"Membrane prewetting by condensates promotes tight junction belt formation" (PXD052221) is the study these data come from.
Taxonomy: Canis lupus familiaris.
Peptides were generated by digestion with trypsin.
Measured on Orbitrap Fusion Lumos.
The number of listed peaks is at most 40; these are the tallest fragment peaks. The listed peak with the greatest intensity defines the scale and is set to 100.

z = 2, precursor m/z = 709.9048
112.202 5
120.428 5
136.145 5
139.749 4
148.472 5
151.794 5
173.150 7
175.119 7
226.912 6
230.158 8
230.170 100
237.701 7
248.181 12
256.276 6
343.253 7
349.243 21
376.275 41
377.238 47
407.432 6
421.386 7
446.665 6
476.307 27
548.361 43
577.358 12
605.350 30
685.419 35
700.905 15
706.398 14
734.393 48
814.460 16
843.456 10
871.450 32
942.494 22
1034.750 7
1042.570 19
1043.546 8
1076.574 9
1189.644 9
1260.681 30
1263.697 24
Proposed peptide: [TMT6plex]-FVEEHATK[TMT6plex] [0.99]
Modifications: a TMT 6/10/11-plex tag on the N-terminus and a TMT 6/10/11-plex tag on K8; Formula: C59[13C]8H105N13[15N]2O18; Precursor mass error: -1.5 ppm; Share of listed intensity explained: 73%; Neutral mass: 1417.795 Da; Residues the ladder does not order: none
Peaks accounted for: {"cleaved tag": 230.170, "a1": 349.243, "y1": 376.275, "b1": 377.238, "b2": 476.307, "y3": 548.361, "a3": 577.358, "b3": 605.350, "y4": 685.419, "parent-H2O^2+": 700.905, "a4": 706.398, "b4": 734.393, "y5": 814.460, "a5": 843.456, "b5": 871.450, "b6": 942.494, "y7": 1042.570}